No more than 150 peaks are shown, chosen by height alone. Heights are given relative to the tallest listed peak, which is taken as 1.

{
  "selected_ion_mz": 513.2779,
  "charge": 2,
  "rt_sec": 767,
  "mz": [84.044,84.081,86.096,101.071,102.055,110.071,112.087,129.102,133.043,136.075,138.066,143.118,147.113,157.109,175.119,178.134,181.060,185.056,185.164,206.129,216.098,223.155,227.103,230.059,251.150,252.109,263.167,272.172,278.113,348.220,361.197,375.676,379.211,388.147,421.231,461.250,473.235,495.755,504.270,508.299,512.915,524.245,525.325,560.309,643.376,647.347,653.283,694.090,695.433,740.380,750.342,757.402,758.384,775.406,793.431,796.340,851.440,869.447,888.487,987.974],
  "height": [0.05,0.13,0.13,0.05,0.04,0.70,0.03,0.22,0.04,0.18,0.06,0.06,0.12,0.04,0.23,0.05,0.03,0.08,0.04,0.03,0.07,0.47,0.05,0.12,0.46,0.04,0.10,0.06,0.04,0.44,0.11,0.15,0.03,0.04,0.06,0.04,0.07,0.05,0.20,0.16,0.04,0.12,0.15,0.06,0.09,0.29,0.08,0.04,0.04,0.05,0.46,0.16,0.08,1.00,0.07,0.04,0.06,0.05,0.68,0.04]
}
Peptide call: HLQSIQGSR
Certainty: confident
Modified residues: none
Molecular formula: C42H72N16O14
Explained intensity: 56%
Backbone bonds with an ion: 4 of 8
Taxon: Toxoplasma gondii
Observed mass: 1024.541 Da
Peak identities:
84.04  Q-17 immonium
86.10  L/I immonium
101.07  Q immonium
110.07  H immonium
112.09  R-17 immonium
157.11  y1-18
175.12  y1
216.10  int QS
223.16  a2
251.15  b2
361.20  b3-18
379.21  b3
504.27  parent-18^2
647.35  y6
757.40  y7-18
758.38  y7-17
775.41  y7
851.44  b8
888.49  y8

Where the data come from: The sample derives from Toxoplasma gondii ME49. Sample details: strain: ME49; extract: in-gel tryptic digest. Digestion of the proteins employed trypsin. These spectra were measured on Orbitrap Eclipse.